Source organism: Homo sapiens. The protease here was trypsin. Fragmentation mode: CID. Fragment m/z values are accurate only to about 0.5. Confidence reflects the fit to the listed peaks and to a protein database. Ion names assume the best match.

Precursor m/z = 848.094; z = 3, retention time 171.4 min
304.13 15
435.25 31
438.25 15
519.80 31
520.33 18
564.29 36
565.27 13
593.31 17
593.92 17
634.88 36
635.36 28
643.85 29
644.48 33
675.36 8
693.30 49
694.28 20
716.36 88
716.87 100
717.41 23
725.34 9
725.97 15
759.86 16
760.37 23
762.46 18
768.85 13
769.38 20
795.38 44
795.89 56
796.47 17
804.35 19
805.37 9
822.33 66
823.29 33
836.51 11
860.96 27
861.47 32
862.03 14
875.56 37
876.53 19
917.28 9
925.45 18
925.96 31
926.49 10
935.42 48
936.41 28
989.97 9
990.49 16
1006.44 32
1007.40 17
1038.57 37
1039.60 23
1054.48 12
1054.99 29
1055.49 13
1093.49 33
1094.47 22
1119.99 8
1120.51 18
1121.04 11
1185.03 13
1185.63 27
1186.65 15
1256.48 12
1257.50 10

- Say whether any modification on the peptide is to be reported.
  Yes. Present: a TMTpro tag on the N-terminus.

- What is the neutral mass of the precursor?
  2541.260 Da [(m/z − 1.00728) × 3].

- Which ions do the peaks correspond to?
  {"304.13": "y2", "435.25": "y3", "564.29": "y4", "693.30": "y5", "822.33": "y6", "935.42": "y7", "1006.44": "y8", "1093.49": "y9", "1256.48": "y10", "762.46": "b5", "875.56": "b6", "1038.57": "b7", "1185.63": "b8", "643.85": "b9(2+)", "725.34": "b10(2+)", "769.38": "b11(2+)", "861.47": "b13(2+)", "925.96": "b14(2+)", "990.49": "b15(2+)", "1119.99": "b17(2+)", "634.88": "b9-H2O(2+)", "716.36": "b10-H2O(2+)", "795.38": "b12-H2O(2+)", "804.35": "y6-H2O or b12(2+)", "565.27": "y4 iso1", "694.28": "y5 iso1", "823.29": "y6 iso1", "876.53": "b6 iso1", "936.41": "y7 iso1", "1007.40": "y8 iso1", "1039.60": "b7 iso1", "1094.47": "y9 iso1", "1186.65": "b8 iso1", "1257.50": "y10 iso1"}

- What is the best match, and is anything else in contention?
  #1 (+304.21)-LATTALYFTYSALEEEMER - secure

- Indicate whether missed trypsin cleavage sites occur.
  None present.

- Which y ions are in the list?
  y2, y3, y4, y5, y6, y7, y8, y9 and y10.

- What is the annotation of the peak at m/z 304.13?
  The peak at m/z 304.13 comes from y2, that is, the last 2 residues (ER), charge 1+.